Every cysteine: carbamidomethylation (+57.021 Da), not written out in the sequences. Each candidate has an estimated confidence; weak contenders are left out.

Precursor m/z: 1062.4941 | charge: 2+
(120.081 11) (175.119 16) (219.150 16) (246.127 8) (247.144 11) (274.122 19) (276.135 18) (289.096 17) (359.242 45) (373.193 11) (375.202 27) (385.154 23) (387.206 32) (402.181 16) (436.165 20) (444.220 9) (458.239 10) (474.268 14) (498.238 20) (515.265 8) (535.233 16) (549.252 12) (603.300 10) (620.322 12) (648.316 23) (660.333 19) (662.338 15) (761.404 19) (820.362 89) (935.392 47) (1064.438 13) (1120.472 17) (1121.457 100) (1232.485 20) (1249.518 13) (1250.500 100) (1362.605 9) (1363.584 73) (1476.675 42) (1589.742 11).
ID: VFQCLLIEGEN(deam)CGEDALR
Confidence: 99%
Modified residues: deamidation on N11
Elemental formula: C89H142N24O32S2
Mass error: +3.4 ppm
Explained intensity: 86%
Cleavages seen: 14 of 17
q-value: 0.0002
Organism: Homo sapiens
Residues whose order the peaks leave open: V1-F2, G13-E14, A16-L17
Fragment matches: 120.08: imm(F), 175.12: y1, 219.15: a2, 246.13: internal-CL-CO, 247.14: b2, 274.12: internal-CL, 276.14: internal-FQ, 289.10: internal-QC, 359.24: y3, 375.20: b3, 387.21: internal-CLL, 402.18: internal-QCL, 436.17: internal-FQC, 474.27: y4, 515.27: internal-QCLL, 535.23: b4, 549.25: internal-FQCL, 620.32: a5, 648.32: b5, 660.33: y6, 761.40: b6, 820.36: y7, 935.39: y8, 1064.44: y9, 1121.46: y10, 1232.49: y11-H2O, 1250.50: y11, 1363.58: y12, 1476.68: y13, 1589.74: y14

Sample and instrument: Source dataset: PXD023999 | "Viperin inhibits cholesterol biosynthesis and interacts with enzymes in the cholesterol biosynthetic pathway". The analysed material came from Homo sapiens. Sample conditions: strain: HEK293T; material: cells; genotype: 3x-FLAG-viperin overexpression; treatment: anti-FLAG pull-down; extract: anti-FLAG immunoprecipitation. The digestion used trypsin. Fragment spectra were generated by HCD and measured on Orbitrap Fusion.